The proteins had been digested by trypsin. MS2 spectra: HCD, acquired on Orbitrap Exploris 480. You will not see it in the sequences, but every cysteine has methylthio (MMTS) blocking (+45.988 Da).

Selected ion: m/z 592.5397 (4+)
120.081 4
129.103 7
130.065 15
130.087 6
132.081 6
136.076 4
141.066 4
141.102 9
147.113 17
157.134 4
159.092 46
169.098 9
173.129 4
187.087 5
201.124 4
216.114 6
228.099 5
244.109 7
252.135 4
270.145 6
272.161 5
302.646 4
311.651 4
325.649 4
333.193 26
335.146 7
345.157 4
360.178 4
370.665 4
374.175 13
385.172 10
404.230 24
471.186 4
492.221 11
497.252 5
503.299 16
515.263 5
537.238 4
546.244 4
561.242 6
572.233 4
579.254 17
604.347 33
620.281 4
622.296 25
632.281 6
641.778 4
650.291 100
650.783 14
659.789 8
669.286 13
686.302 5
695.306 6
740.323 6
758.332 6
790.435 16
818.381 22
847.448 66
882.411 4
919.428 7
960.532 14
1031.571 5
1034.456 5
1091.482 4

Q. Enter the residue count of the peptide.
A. The peptide has 23 residues.

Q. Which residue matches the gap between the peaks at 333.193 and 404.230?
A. Here the gap is 71.037, a match for alanine (A) with its residue mass of 71.037.

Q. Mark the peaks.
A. 129.103 y1-H2O; 130.087 y1-NH3; 136.076 Imm-Y; 141.102 int. AP-CO; 147.113 y1; 159.092 Imm-W; 169.098 int. AP; 173.129 int. TV-CO; 201.124 int. TV; 216.114 int. GW-CO; 244.109 int. GW; 252.135 int. PAT-H2O; 270.145 int. PAT; 272.161 int. TVA; 325.649 b6++; 333.193 y2; 345.157 int. GWT; 374.175 b7++; 385.172 int. PATD; 404.230 y3; 492.221 b4; 503.299 y4; 537.238 b11-H2O++; 546.244 b11++; 561.242 b5-H2O; 579.254 b5; 604.347 y5; 622.296 a6; 632.281 b6-H2O; 650.291 b6; 659.789 b14-H2O++; 695.306 b15-H2O++; 818.381 b8; 847.448 y7; 882.411 b18++; 919.428 b9; 960.532 y8; 1031.571 y9; 1034.456 b10; 1091.482 b11

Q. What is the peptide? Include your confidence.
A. GRYDSAPATDGSGTALGWTVAWK, 0.99